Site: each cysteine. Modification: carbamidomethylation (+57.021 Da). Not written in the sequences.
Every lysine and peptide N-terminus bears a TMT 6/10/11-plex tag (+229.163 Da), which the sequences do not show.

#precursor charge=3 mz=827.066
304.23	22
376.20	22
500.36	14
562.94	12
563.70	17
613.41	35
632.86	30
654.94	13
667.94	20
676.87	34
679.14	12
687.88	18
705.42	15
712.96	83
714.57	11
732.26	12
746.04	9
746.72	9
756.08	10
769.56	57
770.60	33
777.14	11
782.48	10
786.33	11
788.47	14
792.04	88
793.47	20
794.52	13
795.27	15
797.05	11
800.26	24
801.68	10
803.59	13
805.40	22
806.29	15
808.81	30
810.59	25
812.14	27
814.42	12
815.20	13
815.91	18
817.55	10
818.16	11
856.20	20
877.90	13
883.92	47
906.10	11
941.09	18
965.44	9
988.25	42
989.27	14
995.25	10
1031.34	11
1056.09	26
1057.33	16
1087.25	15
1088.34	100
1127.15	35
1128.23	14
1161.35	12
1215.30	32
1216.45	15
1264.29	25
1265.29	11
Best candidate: AAQLPYDVQHADIDYMDER
Estimated confidence: 99%
Other possibilities: nothing close
Modified residues: only the fixed ones
Chemical formula: C105[13C]4H164N27[15N]O36S
Matched intensity: 46%
Cleavages seen: 10 of 18
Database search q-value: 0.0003
Order not shown by the fragments: A1-Y6, I13-D14, M16-D17, E18-R19
Peak identities: 632.86 = y10(2+), 676.87 = b10(2+), 712.96 = y5, 746.04 = y12(2+), 769.56 = b12(2+), 803.59 = y13(2+), 856.20 = b6-17, 883.92 = b14(2+), 941.09 = y7, 965.44 = b15(2+), 988.25 = b7, 989.27 = b7+i, 1056.09 = y8, 1087.25 = b8, 1088.34 = b17(2+), 1127.15 = y9, 1128.23 = y9+i, 1215.30 = b9, 1216.45 = b9+i, 1264.29 = y10, 1265.29 = y10+i

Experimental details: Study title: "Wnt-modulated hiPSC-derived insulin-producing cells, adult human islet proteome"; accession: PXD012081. Sampled organism(s): Homo sapiens. Sample conditions: run type: fraction series; material: hiPSC-derived pancreatic endocrine cells and adult pancreatic islets (mixed in TMT pool); extract: basic pH reversed-phase peptide fraction. Proteins were subjected to digestion with trypsin. Note that the data were acquired on Orbitrap Fusion with CID fragmentation. The fragment scans are low resolution (about ±0.5 m/z).